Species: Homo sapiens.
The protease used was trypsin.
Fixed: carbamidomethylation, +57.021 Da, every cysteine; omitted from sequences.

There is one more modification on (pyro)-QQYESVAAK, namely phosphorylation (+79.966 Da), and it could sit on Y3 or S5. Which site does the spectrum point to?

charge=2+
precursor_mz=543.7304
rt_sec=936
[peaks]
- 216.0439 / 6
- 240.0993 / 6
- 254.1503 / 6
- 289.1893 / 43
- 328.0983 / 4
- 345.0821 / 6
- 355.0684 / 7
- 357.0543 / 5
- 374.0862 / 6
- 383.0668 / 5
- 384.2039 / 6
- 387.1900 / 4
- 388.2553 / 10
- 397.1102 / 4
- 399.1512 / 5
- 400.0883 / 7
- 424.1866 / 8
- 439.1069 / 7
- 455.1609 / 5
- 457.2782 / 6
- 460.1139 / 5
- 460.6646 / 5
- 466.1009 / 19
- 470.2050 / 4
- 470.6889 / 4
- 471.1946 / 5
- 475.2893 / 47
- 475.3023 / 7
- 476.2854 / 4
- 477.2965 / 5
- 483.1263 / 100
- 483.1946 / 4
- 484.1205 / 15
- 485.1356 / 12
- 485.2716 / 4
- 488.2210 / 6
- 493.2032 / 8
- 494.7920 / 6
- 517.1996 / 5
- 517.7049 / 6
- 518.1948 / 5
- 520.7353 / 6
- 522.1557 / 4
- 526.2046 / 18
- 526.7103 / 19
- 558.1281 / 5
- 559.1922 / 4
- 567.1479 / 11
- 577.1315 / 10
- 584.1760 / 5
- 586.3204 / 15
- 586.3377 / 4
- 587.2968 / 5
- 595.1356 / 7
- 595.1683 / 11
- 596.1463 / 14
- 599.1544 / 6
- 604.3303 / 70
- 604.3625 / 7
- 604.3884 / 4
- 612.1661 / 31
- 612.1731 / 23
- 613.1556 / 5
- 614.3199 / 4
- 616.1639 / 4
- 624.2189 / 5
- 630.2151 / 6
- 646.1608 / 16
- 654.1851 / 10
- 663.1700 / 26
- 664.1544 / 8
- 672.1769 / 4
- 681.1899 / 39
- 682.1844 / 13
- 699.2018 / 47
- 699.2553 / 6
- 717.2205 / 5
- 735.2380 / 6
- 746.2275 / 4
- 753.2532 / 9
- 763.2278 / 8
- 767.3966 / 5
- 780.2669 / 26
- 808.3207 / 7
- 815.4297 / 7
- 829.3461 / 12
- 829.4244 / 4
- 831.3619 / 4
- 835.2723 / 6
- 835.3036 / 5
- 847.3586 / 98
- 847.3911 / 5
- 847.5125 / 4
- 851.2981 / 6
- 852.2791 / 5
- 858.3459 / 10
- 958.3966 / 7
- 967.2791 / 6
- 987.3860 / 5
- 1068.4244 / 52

The modification is placed on Y3, which gives (pyro)-QQY(ph)ESVAAK. The evidence from y5 at 475.2893, b3 at 483.1263 and y6 at 604.3303 fits Y3 and not S5.

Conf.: 99%
Fragment annotation:
mz,ion
216.0439,imm. Y(ph)
240.0993,b2
289.1893,y3
387.1900,internal-ESVA
388.2553,y4
424.1866,y7^2
457.2782,y5-H2O
460.1139,internal-Y(ph)ES
466.1009,b3-NH3
475.2893,y5
483.1263,b3
488.2210,y8^2
584.1760,a4
586.3204,y6-H2O
587.2968,y6-NH3
595.1356,b4-NH3
604.3303,y6
612.1731,b4
681.1899,b5-H2O
682.1844,b5-NH3
699.2018,b5
780.2669,b6-H2O
829.3461,y7-H2O
847.3586,y7
851.2981,b7-H2O
852.2791,b7-NH3
958.3966,y8-NH3